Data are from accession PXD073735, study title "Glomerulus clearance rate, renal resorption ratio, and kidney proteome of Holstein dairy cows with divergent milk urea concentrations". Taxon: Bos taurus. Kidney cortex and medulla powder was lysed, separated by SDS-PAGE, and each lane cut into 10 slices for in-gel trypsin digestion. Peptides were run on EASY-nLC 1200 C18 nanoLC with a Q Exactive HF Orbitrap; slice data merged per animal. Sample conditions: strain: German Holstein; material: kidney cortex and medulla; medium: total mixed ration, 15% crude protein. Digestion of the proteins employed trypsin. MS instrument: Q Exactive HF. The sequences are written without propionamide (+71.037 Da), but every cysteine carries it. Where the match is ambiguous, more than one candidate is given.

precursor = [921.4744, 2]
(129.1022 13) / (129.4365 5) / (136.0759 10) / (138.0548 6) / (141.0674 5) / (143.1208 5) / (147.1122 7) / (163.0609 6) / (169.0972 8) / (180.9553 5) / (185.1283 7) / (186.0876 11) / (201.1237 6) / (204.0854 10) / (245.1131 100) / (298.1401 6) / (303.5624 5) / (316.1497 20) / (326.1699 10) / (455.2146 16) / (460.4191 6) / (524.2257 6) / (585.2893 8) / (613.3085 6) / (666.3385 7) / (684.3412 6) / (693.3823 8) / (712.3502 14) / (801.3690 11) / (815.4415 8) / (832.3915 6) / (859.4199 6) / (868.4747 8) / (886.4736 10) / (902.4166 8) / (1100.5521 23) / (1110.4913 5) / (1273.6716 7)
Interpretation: AIVTTDTLAPEVESVAPE
Confidence in the match: 90%
Modifications: none
Calculated monoisotopic mass: 1840.9306 Da
Error: +2.0 ppm
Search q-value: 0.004
Protein: Acyl-coenzyme A synthetase ACSM1, mitochondrial (ACSM1, Q9BEA2)
Protein positions: 161-178
Species: Bos taurus
Cleavage: one end was not made by the enzyme
Order not shown by the fragments: A1-I2, V3-L8, E11-V15, P17-E18
Fragment annotation:
y2	245.1131
y3	316.1497
y8	859.4199
b2	185.1283
b8	815.4415
b9	886.4736
y3-H2O	298.1401
y7-H2O	712.3502
b9-H2O	868.4747
AP internal	169.0972
VT internal	201.1237
PEV internal	326.1699
PEVE internal	455.2146